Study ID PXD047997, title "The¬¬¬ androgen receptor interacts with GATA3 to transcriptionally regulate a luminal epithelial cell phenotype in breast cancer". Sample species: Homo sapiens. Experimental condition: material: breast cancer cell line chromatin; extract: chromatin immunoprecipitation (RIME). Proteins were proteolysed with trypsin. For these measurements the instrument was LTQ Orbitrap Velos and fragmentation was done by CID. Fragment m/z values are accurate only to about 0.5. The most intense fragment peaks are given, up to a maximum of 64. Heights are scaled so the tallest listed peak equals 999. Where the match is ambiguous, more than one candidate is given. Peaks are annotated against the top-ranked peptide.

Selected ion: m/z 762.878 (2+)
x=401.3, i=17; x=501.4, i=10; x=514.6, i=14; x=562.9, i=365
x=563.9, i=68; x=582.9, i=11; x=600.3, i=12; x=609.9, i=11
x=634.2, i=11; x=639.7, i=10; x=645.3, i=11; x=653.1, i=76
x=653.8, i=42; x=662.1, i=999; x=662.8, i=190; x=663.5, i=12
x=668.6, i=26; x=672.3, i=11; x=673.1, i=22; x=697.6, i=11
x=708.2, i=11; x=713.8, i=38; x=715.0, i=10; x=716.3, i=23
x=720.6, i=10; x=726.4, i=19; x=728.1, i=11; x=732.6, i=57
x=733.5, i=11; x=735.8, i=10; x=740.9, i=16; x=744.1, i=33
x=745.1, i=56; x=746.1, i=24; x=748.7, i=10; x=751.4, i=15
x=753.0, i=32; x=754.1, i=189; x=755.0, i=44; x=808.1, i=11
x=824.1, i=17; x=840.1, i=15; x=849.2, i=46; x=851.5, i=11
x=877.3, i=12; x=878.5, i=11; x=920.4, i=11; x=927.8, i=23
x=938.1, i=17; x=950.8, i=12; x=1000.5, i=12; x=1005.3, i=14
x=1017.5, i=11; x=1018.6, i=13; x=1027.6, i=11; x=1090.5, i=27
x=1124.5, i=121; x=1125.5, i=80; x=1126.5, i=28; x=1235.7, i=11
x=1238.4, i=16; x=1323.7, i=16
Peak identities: 662.1 (y11 2+), 562.9 (y9 2+), 754.1 (p-H2O 2+), 1124.5 (y9), 1125.5 (y9 isotope), 745.1 (y5), 1090.5 (b10), 746.1 (y5 isotope)
Call: TTPTPPGQYFYPR
Confidence in the match: 0.45
Lower-ranked matches: other [0.55]
Observed mass: 1523.741 Da